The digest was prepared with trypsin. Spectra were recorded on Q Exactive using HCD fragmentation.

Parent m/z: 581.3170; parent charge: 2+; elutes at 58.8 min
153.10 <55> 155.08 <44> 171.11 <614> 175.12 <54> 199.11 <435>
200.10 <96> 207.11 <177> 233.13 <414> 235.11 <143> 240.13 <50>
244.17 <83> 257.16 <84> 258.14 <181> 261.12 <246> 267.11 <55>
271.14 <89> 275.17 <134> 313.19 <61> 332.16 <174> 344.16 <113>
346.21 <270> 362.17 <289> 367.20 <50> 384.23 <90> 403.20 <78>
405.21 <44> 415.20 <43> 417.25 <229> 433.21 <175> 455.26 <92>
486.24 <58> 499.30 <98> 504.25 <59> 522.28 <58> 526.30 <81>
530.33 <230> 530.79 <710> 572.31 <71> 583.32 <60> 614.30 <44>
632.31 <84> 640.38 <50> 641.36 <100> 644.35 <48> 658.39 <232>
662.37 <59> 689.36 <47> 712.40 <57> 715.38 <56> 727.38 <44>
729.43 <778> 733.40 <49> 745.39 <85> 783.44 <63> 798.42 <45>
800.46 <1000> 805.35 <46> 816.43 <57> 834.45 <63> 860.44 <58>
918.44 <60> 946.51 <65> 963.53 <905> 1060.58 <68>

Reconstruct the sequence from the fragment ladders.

Precursor m/z = 581.3170, charge = 2+, neutral mass = 1160.619 Da.

The y ladder begins at 19.018 (water plus a proton) and is read from the C-terminus:
y2 275.17: +256.15 = possibly K + Q
y3 346.21: +71.04 = A
y4 417.25: +71.04 = A
y5 530.33: +113.08 = L/I
y6 658.39: +128.06 = Q
y7 729.43: +71.04 = A
y8 800.46: +71.03 = A
y9 963.53: +163.07 = Y
y10 1060.58: +97.05 = P
How far from the last y ion to MH+? 101.05 = T

b ladder from the N-terminus, baseline proton = 1.007:
b2 199.11: +198.10 = possibly P + T
b3 362.17: +163.06 = Y
b4 433.21: +71.04 = A
b5 504.25: +71.04 = A
b6 632.31: +128.06 = Q
b7 745.39: +113.08 = L/I
b8 816.43: +71.04 = A
Remaining mass between the last b ion and MH+ - H2O: 327.19 = an unassigned stretch

These steps get as far as TPYAAQLAA[256.15 Da], leaving the gaps open. L = Leu or Ile.

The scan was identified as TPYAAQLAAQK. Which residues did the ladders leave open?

QK accounts for the 256.15 gap (calc. 256.154).
Whole peptide: calculated 1160.619 Da, measured 1160.619.

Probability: 99%
Annotation: 171.11: a2 | 199.11: b2 | 200.10: int AQ | 207.11: int YA-CO | 233.13: int PY-CO | 235.11: int YA | 257.16: y2-H2O | 258.14: y2-NH3 | 261.12: int PY | 271.14: int AAQ | 275.17: y2 | 313.19: int AQL | 332.16: int PYA | 344.16: b3-H2O | 346.21: y3 | 362.17: b3 | 384.23: int AAQL | 403.20: int PYAA | 405.21: a4 | 415.20: b4-H2O | 417.25: y4 | 433.21: b4 | 486.24: b5-H2O | 504.25: b5 | 522.28: y10-NH3++ | 530.33: y5 | 530.79: y10++ | 572.31: p-H2O++ | 614.30: b6-H2O | 632.31: b6 | 641.36: y6-NH3 | 658.39: y6 | 712.40: y7-NH3 | 727.38: b7-H2O | 729.43: y7 | 745.39: b7 | 783.44: y8-NH3 | 798.42: b8-H2O | 800.46: y8 | 816.43: b8 | 946.51: y9-NH3 | 963.53: y9 | 1060.58: y10